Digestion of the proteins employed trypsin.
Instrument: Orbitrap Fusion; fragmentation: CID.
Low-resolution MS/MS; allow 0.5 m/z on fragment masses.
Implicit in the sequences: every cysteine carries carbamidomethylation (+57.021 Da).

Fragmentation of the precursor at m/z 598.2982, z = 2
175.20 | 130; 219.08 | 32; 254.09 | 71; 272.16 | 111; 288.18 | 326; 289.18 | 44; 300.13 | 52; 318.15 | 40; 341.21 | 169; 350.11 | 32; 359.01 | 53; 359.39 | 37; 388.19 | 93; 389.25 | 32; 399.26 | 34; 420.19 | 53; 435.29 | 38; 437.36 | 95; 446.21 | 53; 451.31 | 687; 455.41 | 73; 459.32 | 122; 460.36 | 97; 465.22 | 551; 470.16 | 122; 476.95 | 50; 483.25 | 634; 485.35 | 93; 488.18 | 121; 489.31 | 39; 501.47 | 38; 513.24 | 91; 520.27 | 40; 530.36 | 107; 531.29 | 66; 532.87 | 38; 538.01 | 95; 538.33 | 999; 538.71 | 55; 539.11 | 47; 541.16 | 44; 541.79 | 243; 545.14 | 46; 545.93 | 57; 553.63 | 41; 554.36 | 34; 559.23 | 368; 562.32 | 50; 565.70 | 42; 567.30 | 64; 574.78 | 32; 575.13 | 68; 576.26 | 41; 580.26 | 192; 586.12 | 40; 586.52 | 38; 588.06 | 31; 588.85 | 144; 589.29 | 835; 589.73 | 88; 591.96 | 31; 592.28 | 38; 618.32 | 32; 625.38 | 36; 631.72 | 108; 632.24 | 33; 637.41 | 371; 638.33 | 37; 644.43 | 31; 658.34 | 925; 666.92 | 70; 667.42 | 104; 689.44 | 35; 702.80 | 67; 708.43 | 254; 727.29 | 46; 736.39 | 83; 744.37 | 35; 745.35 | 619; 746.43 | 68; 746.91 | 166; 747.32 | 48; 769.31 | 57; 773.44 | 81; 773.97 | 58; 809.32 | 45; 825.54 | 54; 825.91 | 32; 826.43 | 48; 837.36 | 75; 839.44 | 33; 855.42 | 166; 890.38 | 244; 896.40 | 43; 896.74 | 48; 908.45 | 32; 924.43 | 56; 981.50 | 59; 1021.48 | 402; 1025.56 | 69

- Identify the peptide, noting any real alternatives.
  [Acetyl]-ATGSEAVSYIR
Estimated probability: 0.99

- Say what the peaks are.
  175.20 is y_1, 288.18 is y_2, 451.31 is y_3, 538.33 is y_4, 637.41 is y_5, 708.43 is y_6, 924.43 is y_8, 981.50 is y_9, 541.79 is y_10++, 272.16 is b_3, 488.18 is b_5, 559.23 is b_6, 658.34 is b_7, 745.35 is b_8, 908.45 is b_9, 1021.48 is b_10, 520.27 is y_4-H2O, 254.09 is b_3-H2O, 341.21 is b_4-H2O, 470.16 is b_5-H2O, 541.16 is b_6-H2O, 727.29 is b_8-H2O, 890.38 is b_9-H2O, 589.29 is parent-H2O++, 489.31 is b_5 13C, 638.33 is y_5 13C, 746.43 is b_8 13C

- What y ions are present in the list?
  y1, y2, y3, y4, y5, y6, y8, y9 and y10.

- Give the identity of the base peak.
  You are looking at y_4 at m/z 538.33, which corresponds to the last 4 residues (SYIR), charge 1+.

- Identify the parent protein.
  poly(A)-specific ribonuclease (AB1Y20_021264, A0AB34JL14), residues 2 to 12.